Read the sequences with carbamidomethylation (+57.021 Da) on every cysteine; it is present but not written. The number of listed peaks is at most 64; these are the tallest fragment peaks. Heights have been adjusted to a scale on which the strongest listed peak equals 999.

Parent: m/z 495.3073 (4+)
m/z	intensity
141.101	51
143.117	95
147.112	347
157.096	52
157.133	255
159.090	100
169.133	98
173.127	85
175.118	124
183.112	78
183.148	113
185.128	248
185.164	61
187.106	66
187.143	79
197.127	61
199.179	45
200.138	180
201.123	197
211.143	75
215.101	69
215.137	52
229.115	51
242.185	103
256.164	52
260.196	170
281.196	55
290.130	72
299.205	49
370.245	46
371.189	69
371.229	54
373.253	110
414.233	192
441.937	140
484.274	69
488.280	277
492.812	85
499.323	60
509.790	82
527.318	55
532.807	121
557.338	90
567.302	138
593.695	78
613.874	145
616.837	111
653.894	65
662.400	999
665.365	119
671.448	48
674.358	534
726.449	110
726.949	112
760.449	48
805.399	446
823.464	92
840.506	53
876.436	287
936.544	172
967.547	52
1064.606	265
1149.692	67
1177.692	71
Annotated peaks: 662.400 = y(11)++ | 147.112 = y(1) | 414.233 = b(4) | 200.138 = b(2) | 260.196 = y(2) | 613.874 = y(10)++ | 441.937 = y(11)+++ | 726.949 = y(12)++ isotope | 726.449 = y(12)++ | 242.185 = y(2)-H2O | 557.338 = y(9)++ | 492.812 = y(8)++ | 593.695 = y(15)+++ | 183.112 = b(2)-NH3 | 499.323 = a(5) | 281.196 = b(3)-H2O | 527.318 = b(5) | 371.229 = y(3)-NH3 | 840.506 = y(14)++ | 141.101 = b(3)-H2O++ | 299.205 = b(3) | 370.245 = y(3)-H2O
Match: AKVN[Deamidated]IKPLEDRVLIQIK - very strong
Mods: deamidation on N4 | Chemical formula: C90H160N24O25 | Calculated monoisotopic mass: 1977.1986 Da | Mass error: +0.7 ppm | Explained intensity: 38% | Bonds covered: 10 of 16 | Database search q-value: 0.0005 | Measured neutral mass: 1977.200 Da | Stretches of unproven order: A1-K2, D10-Q15

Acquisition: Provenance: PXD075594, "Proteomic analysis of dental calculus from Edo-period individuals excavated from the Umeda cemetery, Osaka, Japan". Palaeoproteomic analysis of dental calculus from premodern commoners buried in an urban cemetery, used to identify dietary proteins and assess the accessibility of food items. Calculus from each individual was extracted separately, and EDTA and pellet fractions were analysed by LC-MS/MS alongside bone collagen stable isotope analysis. Cleavage enzyme: trypsin. Run on Q Exactive Plus, fragmented with HCD.